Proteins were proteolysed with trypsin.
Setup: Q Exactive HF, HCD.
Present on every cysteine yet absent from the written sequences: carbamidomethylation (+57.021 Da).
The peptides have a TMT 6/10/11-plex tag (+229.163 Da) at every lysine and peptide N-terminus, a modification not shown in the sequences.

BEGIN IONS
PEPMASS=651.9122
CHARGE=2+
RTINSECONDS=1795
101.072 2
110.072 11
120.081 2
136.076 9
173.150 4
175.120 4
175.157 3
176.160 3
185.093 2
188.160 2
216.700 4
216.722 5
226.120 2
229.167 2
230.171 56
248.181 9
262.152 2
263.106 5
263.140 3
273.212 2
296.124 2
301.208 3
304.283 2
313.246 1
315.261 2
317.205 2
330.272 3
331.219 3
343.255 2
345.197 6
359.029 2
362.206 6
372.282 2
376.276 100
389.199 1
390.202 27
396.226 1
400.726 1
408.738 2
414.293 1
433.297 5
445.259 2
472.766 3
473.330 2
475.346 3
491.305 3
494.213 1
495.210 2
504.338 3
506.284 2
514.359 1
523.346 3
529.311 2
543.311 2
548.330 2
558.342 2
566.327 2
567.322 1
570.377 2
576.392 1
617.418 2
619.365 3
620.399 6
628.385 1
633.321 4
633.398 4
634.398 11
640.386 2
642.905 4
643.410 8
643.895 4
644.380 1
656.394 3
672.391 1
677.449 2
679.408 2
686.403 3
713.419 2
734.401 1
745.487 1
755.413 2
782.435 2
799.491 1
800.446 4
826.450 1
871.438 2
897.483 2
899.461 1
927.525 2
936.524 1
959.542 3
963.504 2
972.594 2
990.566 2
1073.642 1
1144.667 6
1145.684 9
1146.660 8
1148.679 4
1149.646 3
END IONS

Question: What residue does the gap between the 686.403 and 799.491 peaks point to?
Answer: The step is 113.088; leucine or isoleucine (L/I) has residue mass 113.084 and matches it.

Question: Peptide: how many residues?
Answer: Peptide length = 7 residues.

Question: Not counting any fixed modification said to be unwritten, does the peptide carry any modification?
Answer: No, nothing to report.

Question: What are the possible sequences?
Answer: TNLQLQK
Certainty: 98%

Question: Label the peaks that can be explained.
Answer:
- y1 +K, 376.276
- y2 +Q, 504.338
- y3 +L, 617.418
- y4 +Q, 745.487
- y6 +NL, 972.594
- b1 +T, 331.219
- b2 +N, 445.259
- b3 +L, 558.342
- b4 +Q, 686.403
- b5 +L, 799.491
- prec-H2O²⁺, 642.905
- prec-NH3²⁺, 643.410
- imm. Q, 101.072
- whole tag, 230.171

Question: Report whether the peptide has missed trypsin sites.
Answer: None were missed.

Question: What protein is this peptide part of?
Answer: Rho family-interacting cell polarization regulator 2 (Ripor2, Q7TP54), residues 1097 to 1103; number of other genes with the same peptide: 1.